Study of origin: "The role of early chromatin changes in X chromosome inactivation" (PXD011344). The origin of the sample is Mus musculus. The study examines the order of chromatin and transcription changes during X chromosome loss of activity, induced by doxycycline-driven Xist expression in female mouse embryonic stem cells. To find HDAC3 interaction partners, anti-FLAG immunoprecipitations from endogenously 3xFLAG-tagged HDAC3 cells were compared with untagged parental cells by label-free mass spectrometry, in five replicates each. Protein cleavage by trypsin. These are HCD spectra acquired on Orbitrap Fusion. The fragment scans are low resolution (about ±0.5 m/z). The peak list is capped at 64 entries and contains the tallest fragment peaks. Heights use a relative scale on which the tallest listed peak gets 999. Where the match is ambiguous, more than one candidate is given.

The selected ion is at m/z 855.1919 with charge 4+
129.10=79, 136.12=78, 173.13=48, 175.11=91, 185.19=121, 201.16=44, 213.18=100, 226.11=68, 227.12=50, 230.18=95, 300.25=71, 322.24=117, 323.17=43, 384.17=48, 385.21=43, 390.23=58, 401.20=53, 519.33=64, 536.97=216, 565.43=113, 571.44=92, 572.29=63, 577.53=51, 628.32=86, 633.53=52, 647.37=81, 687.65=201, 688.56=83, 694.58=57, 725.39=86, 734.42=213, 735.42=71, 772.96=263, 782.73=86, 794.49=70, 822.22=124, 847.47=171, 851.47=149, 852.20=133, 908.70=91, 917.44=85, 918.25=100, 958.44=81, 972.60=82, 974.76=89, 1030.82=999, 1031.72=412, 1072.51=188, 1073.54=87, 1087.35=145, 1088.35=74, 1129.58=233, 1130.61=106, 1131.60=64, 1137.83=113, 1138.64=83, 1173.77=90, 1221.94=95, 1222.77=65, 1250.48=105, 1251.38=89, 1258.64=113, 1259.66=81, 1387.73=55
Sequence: VLSPAECPQLRPPGAAVATTSLEGPQLSQESQR, 0.90
Modifications: none; Elemental formula: C145H241N43O50S; Calculated mass: 3416.7358 Da; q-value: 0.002; Organism: Mus musculus
Assigned peaks:
175.11 → y1
185.19 → a2
213.18 → b2
300.25 → b3
390.23 → y3
519.33 → y4
536.97 → y9++
565.43 → y10++
647.37 → y5
734.42 → y6
735.42 → y6 iso1
847.47 → y7
958.44 → y8-NH3
1072.51 → y9
1073.54 → y9 iso1
1129.58 → y10
1130.61 → y10 iso1
1173.77 → b24++
1258.64 → y11
1259.66 → y11 iso1